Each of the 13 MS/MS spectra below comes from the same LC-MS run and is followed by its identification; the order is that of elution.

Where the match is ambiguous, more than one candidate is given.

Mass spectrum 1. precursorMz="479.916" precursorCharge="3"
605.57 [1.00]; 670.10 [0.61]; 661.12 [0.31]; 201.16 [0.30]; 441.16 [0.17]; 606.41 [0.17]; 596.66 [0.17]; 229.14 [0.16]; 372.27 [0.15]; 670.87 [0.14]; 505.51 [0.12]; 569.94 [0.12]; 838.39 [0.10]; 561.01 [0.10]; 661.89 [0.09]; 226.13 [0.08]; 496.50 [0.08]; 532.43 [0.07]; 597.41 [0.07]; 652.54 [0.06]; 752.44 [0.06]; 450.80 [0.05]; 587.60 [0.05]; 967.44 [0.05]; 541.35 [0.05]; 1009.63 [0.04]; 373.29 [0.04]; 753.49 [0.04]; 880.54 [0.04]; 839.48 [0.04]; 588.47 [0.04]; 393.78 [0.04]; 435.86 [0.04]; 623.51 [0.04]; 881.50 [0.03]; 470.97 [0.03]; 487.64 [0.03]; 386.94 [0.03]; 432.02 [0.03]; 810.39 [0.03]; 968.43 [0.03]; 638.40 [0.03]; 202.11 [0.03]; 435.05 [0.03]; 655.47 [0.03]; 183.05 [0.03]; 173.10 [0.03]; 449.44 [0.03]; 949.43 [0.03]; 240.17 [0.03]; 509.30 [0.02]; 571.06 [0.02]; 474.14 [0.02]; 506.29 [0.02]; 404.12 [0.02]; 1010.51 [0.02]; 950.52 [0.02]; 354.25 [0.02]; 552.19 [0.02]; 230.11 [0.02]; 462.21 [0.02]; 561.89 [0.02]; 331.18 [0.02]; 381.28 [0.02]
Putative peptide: VEAEEKENHPKK
Confidence: 99%
Share of listed intensity explained: 64%; Bond coverage: 9 of 11; Neutral mass: 1436.726 Da
Peak labels: 605.57 -> y10²⁺, 670.10 -> y11²⁺, 661.12 -> y11-H2O²⁺, 201.16 -> a2, 441.16 -> y7²⁺ or y11-H2O³⁺, 596.66 -> y10-H2O²⁺ or y10-NH3²⁺, 229.14 -> b2, 372.27 -> y3, 505.51 -> y8²⁺, 569.94 -> y9²⁺, 561.01 -> y9-H2O²⁺, 752.44 -> y6, 1009.63 -> y8, 373.29 -> y3 isotope, 880.54 -> y7, 623.51 -> y5, 509.30 -> y4, 1010.51 -> y8 isotope

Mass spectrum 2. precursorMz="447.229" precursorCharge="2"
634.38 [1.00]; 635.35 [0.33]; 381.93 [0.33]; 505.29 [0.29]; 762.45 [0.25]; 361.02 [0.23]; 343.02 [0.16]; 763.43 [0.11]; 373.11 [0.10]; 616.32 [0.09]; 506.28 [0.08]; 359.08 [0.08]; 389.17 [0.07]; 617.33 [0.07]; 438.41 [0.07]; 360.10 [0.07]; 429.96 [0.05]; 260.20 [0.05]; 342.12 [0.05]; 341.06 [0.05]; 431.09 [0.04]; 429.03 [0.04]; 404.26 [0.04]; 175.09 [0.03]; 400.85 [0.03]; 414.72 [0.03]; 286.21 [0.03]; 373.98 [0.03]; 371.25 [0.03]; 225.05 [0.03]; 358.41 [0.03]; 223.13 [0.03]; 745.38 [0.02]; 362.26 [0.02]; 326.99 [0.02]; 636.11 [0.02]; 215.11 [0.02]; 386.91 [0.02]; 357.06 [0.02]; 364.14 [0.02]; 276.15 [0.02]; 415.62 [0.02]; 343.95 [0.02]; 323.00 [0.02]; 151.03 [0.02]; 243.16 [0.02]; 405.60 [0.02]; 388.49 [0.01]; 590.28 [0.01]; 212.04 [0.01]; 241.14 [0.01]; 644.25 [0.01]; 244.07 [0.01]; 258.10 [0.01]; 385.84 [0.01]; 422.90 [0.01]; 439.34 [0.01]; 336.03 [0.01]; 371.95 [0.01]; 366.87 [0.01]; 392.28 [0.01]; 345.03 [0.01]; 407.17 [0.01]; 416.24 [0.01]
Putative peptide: MKETQTR
Confidence: 99%
Share of listed intensity explained: 61%; Bond coverage: 5 of 6; Neutral mass: 892.443 Da
Peak labels: 634.38 -> y5, 635.35 -> y5 isotope, 381.93 -> y6²⁺, 505.29 -> y4, 762.45 -> y6, 763.43 -> y6 isotope, 616.32 -> y5-H2O, 506.28 -> y4 isotope, 389.17 -> b3, 260.20 -> b2, 404.26 -> y3, 175.09 -> y1, 371.25 -> b3-H2O, 745.38 -> y6-NH3

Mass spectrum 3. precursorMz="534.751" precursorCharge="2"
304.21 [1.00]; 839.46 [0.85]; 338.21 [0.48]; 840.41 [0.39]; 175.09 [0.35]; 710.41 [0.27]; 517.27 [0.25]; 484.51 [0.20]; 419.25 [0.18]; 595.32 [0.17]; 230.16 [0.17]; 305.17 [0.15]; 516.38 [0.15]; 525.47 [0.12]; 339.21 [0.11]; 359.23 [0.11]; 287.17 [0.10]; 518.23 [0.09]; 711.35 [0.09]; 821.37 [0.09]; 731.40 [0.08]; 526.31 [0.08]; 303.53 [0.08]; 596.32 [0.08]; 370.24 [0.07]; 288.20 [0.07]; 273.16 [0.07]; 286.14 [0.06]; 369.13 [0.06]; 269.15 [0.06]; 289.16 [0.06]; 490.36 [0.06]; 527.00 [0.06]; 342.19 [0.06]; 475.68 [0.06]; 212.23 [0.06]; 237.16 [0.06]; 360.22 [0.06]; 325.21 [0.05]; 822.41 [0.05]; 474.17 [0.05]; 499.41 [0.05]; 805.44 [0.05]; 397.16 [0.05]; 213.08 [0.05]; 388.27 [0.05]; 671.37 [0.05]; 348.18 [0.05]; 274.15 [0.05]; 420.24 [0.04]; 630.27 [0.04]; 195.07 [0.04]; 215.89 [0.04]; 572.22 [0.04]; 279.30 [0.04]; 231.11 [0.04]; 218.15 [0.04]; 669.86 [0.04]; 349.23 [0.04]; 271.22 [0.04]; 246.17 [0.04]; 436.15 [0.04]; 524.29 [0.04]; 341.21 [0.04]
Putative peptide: TKEDAADYR
Confidence: 99%
Share of listed intensity explained: 50%; Bond coverage: 7 of 8; Neutral mass: 1067.487 Da
Peak labels: 839.46 -> y7, 338.21 -> y2, 840.41 -> y7 isotope, 175.09 -> y1, 710.41 -> y6, 517.27 -> a5, 484.51 -> y8²⁺, 595.32 -> y5, 230.16 -> b2, 359.23 -> b3, 711.35 -> y6 isotope, 821.37 -> y7-H2O, 731.40 -> b7, 596.32 -> y5 isotope, 342.19 -> b3-NH3, 212.23 -> b2-H2O, 474.17 -> b4, 524.29 -> y4, 341.21 -> b3-H2O

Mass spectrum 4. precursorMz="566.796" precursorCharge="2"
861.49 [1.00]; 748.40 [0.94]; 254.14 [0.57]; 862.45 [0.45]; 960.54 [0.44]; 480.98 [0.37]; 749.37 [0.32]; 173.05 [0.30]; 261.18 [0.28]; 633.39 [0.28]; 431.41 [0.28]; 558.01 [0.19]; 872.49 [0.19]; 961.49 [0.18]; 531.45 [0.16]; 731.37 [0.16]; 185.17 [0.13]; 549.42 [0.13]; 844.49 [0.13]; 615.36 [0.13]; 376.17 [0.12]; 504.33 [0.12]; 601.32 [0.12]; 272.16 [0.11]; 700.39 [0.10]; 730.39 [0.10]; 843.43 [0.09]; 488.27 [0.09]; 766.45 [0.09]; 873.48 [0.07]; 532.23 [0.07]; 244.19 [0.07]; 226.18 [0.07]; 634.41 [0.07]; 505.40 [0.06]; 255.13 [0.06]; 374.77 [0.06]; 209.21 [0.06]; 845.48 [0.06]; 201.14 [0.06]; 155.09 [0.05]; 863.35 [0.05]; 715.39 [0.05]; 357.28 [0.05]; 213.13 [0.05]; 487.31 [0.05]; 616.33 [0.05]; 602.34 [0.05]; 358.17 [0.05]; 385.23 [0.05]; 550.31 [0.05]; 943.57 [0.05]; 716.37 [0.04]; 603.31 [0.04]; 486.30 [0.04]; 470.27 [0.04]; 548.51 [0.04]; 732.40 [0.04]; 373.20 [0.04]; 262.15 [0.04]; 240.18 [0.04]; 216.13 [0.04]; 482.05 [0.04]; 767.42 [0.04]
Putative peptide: ATVIDEKDNK
Confidence: 99%
Share of listed intensity explained: 81%; Bond coverage: 8 of 9; Neutral mass: 1131.577 Da
Peak labels: 861.49 -> y7, 748.40 -> y6, 254.14 -> b3-H2O, 862.45 -> y7 isotope, 960.54 -> y8, 480.98 -> y8²⁺, 749.37 -> y6 isotope, 173.05 -> b2, 261.18 -> y2, 633.39 -> y5, 431.41 -> y7²⁺, 558.01 -> parent-H2O²⁺, 872.49 -> b8, 961.49 -> y8 isotope, 531.45 -> y9²⁺, 731.37 -> y6-NH3, 844.49 -> y7-NH3 or a8, 615.36 -> y5-H2O, 376.17 -> y3, 504.33 -> y4, 601.32 -> a6, 272.16 -> b3, 730.39 -> y6-H2O, 843.43 -> y7-H2O, 873.48 -> b8 isotope, 634.41 -> y5 isotope, 374.77 -> y6²⁺, 155.09 -> b2-H2O, 357.28 -> a4, 487.31 -> y4-NH3, 385.23 -> b4, 943.57 -> y8-NH3, 486.30 -> y4-H2O, 732.40 -> y6-NH3 isotope

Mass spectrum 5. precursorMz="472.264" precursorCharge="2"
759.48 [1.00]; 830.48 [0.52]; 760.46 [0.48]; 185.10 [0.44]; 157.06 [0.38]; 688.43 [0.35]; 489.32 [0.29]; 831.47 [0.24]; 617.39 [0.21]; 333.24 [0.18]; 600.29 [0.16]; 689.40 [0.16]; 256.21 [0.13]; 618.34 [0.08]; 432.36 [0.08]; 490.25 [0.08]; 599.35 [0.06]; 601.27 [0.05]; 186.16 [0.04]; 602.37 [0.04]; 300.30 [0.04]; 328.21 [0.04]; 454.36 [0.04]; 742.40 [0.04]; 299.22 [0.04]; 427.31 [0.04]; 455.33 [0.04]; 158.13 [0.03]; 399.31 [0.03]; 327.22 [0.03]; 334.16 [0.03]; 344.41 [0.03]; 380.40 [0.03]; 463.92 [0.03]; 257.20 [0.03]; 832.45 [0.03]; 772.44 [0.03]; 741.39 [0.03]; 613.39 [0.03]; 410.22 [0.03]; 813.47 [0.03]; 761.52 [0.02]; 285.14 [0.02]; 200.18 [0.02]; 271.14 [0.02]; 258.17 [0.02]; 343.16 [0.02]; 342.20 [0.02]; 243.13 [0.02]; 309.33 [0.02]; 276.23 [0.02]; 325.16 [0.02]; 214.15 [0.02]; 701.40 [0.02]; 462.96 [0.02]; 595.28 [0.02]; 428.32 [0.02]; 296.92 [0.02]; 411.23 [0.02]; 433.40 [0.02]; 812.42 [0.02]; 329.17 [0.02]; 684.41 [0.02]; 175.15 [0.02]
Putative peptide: LAAAQGVGEK
Confidence: 99%
Share of listed intensity explained: 84%; Bond coverage: 8 of 9; Neutral mass: 942.513 Da
Peak labels: 759.48 -> y8, 830.48 -> y9, 760.46 -> y8 isotope, 185.10 -> b2, 157.06 -> a2, 688.43 -> y7, 489.32 -> y5, 831.47 -> y9 isotope, 617.39 -> y6, 333.24 -> y3, 600.29 -> y6-NH3, 689.40 -> y7 isotope, 256.21 -> b3, 618.34 -> y6 isotope, 432.36 -> y4, 490.25 -> y5 isotope, 599.35 -> y6-H2O, 601.27 -> y6-NH3 isotope, 742.40 -> y8-NH3, 299.22 -> a4, 427.31 -> a5, 455.33 -> b5, 327.22 -> b4, 741.39 -> y8-H2O, 813.47 -> y9-NH3, 276.23 -> y2, 433.40 -> y4 isotope

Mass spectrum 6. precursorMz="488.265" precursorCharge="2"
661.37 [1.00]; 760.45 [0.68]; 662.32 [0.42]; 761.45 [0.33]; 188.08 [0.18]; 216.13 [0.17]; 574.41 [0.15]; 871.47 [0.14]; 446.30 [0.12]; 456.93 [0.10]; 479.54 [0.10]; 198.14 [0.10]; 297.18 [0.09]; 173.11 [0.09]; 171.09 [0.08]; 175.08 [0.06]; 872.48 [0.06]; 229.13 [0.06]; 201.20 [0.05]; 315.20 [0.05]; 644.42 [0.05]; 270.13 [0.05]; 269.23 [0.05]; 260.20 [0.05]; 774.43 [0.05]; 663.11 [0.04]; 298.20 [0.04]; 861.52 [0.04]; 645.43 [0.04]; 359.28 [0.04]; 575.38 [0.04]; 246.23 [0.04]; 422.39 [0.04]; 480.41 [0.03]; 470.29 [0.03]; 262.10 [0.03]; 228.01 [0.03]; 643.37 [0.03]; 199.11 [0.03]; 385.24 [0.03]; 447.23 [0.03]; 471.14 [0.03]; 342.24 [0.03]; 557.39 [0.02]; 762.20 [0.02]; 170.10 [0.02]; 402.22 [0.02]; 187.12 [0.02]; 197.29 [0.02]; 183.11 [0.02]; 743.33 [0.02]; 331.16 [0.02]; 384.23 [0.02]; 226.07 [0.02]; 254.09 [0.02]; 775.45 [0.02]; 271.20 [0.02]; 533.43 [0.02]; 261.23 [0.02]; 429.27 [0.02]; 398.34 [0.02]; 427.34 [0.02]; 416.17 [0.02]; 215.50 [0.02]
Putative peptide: NTVSQSIAR
Confidence: 99%
Share of listed intensity explained: 74%; Bond coverage: 8 of 8; Neutral mass: 974.515 Da
Peak labels: 661.37 -> y6, 760.45 -> y7, 662.32 -> y6 isotope, 761.45 -> y7 isotope, 188.08 -> a2, 216.13 -> b2, 574.41 -> y5, 446.30 -> y4, 479.54 -> parent-H2O²⁺, 198.14 -> b2-H2O, 297.18 -> b3-H2O, 175.08 -> y1, 229.13 -> y2-NH3, 315.20 -> b3, 644.42 -> y6-NH3, 861.52 -> y8, 359.28 -> y3, 575.38 -> y5 isotope, 246.23 -> y2, 643.37 -> y6-H2O, 385.24 -> b4-NH3, 447.23 -> y4 isotope, 342.24 -> y3-NH3, 557.39 -> y5-NH3, 402.22 -> b4, 384.23 -> b4-H2O

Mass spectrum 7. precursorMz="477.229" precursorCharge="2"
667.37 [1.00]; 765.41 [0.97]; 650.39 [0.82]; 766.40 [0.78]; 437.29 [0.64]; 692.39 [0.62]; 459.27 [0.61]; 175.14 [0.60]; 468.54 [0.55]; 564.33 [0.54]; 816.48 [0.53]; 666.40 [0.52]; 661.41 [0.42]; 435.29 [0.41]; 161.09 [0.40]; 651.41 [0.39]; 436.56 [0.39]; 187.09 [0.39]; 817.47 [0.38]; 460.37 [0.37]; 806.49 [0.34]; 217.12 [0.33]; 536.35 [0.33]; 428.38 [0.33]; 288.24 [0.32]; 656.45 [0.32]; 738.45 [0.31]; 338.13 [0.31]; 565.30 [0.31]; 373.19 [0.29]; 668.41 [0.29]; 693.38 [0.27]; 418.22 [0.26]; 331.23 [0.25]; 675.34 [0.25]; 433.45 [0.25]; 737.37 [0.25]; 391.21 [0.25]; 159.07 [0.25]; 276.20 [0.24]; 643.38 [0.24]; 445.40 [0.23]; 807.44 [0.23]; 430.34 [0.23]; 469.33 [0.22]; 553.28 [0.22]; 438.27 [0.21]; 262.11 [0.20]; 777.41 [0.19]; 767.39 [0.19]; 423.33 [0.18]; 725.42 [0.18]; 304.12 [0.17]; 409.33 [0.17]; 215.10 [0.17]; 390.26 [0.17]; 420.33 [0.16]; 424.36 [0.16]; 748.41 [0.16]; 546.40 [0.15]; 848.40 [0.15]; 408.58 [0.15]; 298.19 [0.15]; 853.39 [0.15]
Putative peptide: M[Oxidation]NQEFIR
Confidence: 99%
Share of listed intensity explained: 26%; Bond coverage: 6 of 6; Neutral mass: 952.443 Da
Peak labels: 692.39 -> y5, 175.14 -> y1, 468.54 -> parent-H2O²⁺, 564.33 -> y4, 666.40 -> b5, 435.29 -> y3, 806.49 -> y6, 288.24 -> y2, 373.19 -> b3-NH3, 693.38 -> y5 isotope, 418.22 -> y3-NH3, 675.34 -> y5-NH3, 807.44 -> y6 isotope, 262.11 -> b2, 390.26 -> b3

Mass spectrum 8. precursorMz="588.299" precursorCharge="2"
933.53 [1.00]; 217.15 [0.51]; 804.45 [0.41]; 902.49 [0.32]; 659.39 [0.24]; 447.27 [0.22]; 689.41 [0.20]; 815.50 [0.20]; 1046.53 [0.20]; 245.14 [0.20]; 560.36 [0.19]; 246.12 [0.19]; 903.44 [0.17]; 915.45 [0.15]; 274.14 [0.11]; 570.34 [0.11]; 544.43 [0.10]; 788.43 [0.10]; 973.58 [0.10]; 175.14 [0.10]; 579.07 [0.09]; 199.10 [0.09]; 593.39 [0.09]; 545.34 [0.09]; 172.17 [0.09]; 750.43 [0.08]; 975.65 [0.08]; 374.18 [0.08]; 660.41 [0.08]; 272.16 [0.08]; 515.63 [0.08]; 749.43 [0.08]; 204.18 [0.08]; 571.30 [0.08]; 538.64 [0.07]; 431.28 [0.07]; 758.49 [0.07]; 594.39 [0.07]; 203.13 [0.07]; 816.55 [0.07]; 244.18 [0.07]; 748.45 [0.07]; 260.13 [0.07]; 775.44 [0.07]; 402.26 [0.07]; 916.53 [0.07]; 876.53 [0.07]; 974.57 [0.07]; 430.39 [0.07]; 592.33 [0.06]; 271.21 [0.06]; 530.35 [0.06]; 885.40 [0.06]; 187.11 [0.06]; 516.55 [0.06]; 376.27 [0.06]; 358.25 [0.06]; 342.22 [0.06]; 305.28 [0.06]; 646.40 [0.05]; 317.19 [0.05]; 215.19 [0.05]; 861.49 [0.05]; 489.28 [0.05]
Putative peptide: SDGTGVDIANVK
Confidence: 90%
Share of listed intensity explained: 22%; Bond coverage: 7 of 11; Neutral mass: 1174.583 Da
Peak labels: 902.49 -> a10, 659.39 -> y6, 815.50 -> y8, 544.43 -> y5, 788.43 -> a9, 973.58 -> y10, 175.14 -> a2, 660.41 -> y6 isotope, 431.28 -> y4, 758.49 -> y7, 203.13 -> b2, 260.13 -> b3, 974.57 -> y10 isotope, 342.22 -> y3-H2O, 489.28 -> a6

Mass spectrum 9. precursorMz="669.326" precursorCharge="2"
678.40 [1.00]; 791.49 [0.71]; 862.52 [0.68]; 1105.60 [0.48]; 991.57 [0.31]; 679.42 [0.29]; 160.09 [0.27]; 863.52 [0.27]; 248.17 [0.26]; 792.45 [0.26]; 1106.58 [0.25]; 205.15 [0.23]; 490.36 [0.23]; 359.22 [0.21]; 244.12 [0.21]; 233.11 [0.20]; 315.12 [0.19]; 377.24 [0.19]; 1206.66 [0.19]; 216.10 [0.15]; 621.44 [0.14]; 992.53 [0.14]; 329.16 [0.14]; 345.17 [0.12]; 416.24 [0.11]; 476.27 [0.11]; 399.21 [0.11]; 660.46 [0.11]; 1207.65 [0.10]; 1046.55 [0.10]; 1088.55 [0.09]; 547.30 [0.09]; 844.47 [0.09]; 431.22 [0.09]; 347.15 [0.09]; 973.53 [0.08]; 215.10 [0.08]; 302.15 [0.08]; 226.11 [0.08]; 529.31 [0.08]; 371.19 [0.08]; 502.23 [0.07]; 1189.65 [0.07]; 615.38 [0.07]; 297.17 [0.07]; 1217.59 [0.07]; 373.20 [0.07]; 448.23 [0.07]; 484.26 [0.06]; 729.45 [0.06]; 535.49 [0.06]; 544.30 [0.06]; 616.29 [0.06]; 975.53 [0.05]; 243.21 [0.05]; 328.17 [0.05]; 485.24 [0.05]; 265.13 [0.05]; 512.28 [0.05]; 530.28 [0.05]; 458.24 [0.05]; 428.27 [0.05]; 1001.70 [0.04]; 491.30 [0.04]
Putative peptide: MTNEALGMIETK
Confidence: 99%
Share of listed intensity explained: 74%; Bond coverage: 10 of 11; Neutral mass: 1336.637 Da
Peak labels: 678.40 -> y6, 791.49 -> y7, 862.52 -> y8, 1105.60 -> y10, 991.57 -> y9, 679.42 -> y6 isotope, 863.52 -> y8 isotope, 248.17 -> y2, 792.45 -> y7 isotope, 1106.58 -> y10 isotope, 205.15 -> a2, 490.36 -> y4, 359.22 -> y3-H2O, 233.11 -> b2, 377.24 -> y3, 1206.66 -> y11, 216.10 -> b2-NH3, 621.44 -> y5, 992.53 -> y9 isotope, 329.16 -> b3-H2O, 476.27 -> b4, 1207.65 -> y11 isotope, 1088.55 -> y10-NH3, 547.30 -> b5, 844.47 -> y8-H2O, 347.15 -> b3, 973.53 -> y9-H2O, 215.10 -> b2-H2O, 529.31 -> b5-H2O, 1189.65 -> y11-NH3, 448.23 -> a4, 544.30 -> y10-H2O²⁺, 458.24 -> b4-H2O, 491.30 -> y4 isotope

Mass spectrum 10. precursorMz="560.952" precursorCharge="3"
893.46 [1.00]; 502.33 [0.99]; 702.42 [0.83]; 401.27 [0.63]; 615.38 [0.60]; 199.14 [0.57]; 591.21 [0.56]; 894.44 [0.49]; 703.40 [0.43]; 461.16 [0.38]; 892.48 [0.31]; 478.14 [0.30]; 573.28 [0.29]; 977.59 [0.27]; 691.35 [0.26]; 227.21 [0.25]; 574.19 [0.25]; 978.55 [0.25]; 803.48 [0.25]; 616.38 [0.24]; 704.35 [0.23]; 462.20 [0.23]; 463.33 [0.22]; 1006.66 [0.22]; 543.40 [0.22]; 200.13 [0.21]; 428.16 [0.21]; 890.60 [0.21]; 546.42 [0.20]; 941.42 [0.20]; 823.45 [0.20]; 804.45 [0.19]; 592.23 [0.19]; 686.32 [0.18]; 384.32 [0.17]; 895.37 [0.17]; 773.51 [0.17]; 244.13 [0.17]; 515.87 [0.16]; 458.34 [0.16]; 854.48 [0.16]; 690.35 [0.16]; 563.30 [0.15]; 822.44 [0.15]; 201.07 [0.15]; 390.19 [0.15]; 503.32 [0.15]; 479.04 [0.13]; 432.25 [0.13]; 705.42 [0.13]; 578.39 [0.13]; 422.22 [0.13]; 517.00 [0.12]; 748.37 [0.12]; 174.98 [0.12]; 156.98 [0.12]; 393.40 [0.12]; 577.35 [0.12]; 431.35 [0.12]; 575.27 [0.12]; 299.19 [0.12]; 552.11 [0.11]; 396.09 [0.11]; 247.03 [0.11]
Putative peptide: QYDAIISSTSITPER
Confidence: 99%
Share of listed intensity explained: 42%; Bond coverage: 9 of 14; Neutral mass: 1679.834 Da
Peak labels: 502.33 -> y4, 702.42 -> y6, 401.27 -> y3, 615.38 -> y5, 591.21 -> b5, 703.40 -> y6 isotope, 461.16 -> b4-NH3, 478.14 -> b4, 573.28 -> b5-H2O, 977.59 -> y9, 803.48 -> y7, 616.38 -> y5 isotope, 890.60 -> y8, 592.23 -> b5 isotope, 563.30 -> a5, 390.19 -> b3-NH3, 503.32 -> y4 isotope, 479.04 -> b4 isotope

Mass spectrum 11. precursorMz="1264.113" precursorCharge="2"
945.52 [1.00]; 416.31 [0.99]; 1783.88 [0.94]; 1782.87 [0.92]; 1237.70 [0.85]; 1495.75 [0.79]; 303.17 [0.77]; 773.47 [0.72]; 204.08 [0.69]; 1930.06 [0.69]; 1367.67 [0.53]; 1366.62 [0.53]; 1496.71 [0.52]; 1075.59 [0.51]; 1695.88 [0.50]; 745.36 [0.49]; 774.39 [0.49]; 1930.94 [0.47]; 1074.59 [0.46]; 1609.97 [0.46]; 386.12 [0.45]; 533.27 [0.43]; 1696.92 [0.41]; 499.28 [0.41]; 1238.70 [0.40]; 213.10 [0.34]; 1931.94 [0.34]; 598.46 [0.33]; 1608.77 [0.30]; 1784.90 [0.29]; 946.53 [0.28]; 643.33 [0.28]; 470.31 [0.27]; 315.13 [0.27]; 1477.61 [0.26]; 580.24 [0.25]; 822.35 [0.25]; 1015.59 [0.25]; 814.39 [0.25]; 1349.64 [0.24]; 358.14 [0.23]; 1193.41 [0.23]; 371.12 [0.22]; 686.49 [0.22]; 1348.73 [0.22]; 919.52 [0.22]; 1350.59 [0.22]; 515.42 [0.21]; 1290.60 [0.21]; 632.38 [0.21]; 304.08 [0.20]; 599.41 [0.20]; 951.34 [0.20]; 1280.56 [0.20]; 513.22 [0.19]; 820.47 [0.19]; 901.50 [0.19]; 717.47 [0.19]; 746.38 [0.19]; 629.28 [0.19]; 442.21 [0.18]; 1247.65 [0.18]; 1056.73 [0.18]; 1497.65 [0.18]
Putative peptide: VLAGEQFSSLEEYEGDSGNVIVGK
Confidence: 99%
Share of listed intensity explained: 72%; Bond coverage: 18 of 23; Neutral mass: 2526.211 Da
Peak labels: 945.52 -> y10, 416.31 -> y4, 1783.88 -> y17 isotope, 1782.87 -> y17, 1237.70 -> y12, 1495.75 -> y14, 303.17 -> y3, 773.47 -> y8, 204.08 -> y2, 1930.06 -> y18, 1367.67 -> y13 isotope, 1366.62 -> y13, 1496.71 -> y14 isotope, 1695.88 -> y16, 745.36 -> b7, 1930.94 -> y18 isotope, 1074.59 -> y11, 1696.92 -> y16 isotope, 1238.70 -> y12 isotope, 213.10 -> b2, 598.46 -> b6, 1608.77 -> y15, 946.53 -> y10 isotope, 470.31 -> b5, 1477.61 -> y14-H2O, 580.24 -> b6-H2O, 1015.59 -> b10-NH3, 814.39 -> b8-H2O, 1349.64 -> y13-NH3, 686.49 -> y7, 1348.73 -> y13-H2O, 919.52 -> b9, 1350.59 -> y13-NH3 isotope, 515.42 -> y5, 1290.60 -> b12, 901.50 -> b9-H2O, 717.47 -> a7, 746.38 -> b7 isotope, 629.28 -> y6, 442.21 -> a5

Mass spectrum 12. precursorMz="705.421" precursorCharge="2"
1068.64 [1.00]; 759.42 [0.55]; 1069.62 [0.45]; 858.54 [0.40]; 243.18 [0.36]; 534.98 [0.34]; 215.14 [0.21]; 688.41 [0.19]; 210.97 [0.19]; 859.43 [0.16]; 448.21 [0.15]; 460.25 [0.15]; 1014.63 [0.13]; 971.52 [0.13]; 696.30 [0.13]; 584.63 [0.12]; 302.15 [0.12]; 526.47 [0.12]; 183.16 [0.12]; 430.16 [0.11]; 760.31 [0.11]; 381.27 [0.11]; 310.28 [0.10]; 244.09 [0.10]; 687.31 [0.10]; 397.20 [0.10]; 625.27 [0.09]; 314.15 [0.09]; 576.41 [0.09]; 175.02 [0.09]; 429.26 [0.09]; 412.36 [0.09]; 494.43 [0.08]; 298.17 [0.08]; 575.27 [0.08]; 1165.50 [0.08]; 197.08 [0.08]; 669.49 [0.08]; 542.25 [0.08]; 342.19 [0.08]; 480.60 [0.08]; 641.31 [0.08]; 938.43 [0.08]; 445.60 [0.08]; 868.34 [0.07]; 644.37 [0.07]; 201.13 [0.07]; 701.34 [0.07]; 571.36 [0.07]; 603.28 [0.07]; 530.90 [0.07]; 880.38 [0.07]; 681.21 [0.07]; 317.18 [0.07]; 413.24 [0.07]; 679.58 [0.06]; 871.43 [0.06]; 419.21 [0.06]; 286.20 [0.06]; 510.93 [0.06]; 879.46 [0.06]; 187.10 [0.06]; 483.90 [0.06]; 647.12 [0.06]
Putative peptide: ELVPLVALDATIR
Confidence: 99%
Share of listed intensity explained: 54%; Bond coverage: 9 of 12; Neutral mass: 1408.827 Da
Peak labels: 1068.64 -> y10, 759.42 -> y7, 1069.62 -> y10 isotope, 858.54 -> y8, 243.18 -> b2, 534.98 -> y10²⁺, 215.14 -> a2, 688.41 -> y6, 859.43 -> y8 isotope, 460.25 -> y4, 971.52 -> y9, 696.30 -> parent-H2O²⁺, 584.63 -> y11²⁺, 760.31 -> y7 isotope, 314.15 -> a3, 175.02 -> y1, 575.27 -> y5, 342.19 -> b3

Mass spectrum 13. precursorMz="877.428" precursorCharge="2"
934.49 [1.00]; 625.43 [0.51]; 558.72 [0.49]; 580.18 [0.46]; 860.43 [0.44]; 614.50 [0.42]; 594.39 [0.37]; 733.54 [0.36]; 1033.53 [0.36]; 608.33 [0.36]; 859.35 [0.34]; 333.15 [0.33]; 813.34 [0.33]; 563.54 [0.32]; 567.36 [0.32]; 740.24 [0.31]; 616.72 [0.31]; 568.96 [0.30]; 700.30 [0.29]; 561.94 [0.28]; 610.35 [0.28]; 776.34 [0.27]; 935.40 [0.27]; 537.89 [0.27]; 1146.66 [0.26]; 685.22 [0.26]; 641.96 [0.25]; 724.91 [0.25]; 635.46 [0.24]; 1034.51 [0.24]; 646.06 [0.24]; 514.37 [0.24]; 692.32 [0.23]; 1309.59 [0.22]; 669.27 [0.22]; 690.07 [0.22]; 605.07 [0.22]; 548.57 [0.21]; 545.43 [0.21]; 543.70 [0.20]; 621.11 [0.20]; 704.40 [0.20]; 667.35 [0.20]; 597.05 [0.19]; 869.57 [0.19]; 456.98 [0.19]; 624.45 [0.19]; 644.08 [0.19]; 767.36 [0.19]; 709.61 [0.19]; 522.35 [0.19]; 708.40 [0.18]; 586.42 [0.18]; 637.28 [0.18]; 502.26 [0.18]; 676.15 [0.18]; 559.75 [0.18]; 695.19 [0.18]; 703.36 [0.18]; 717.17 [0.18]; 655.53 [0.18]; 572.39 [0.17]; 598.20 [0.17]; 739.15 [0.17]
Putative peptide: SDIEYLVGTMMEIPR
Confidence: 90%
Share of listed intensity explained: 21%; Bond coverage: 6 of 14; Neutral mass: 1752.841 Da
Peak labels: 934.49 -> y8, 1033.53 -> y9, 608.33 -> b5, 776.34 -> y6, 935.40 -> y8 isotope, 1146.66 -> y10, 1034.51 -> y9 isotope, 514.37 -> y4, 1309.59 -> y11, 703.36 -> b6-H2O, 655.53 -> y11²⁺

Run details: Pooled cell aggregates bead-beaten, 30 kDa filter washed, FASP with DTT/iodoacetamide and trypsin; nanoLC C18 30 min gradient, Orbitrap Fusion Lumos positive ESI data-dependent acquisition, label-free. Sample details: organism: enrichment culture (Acetobacterium wieringae and Comamonas sp.); material: cells; medium: H2/bicarbonate minimal medium; treatment: no isoprene; time: 10 days. The peptides result from digestion with trypsin. Acquired on Orbitrap Fusion Lumos with HCD. Low-resolution MS/MS; allow 0.5 m/z on fragment masses.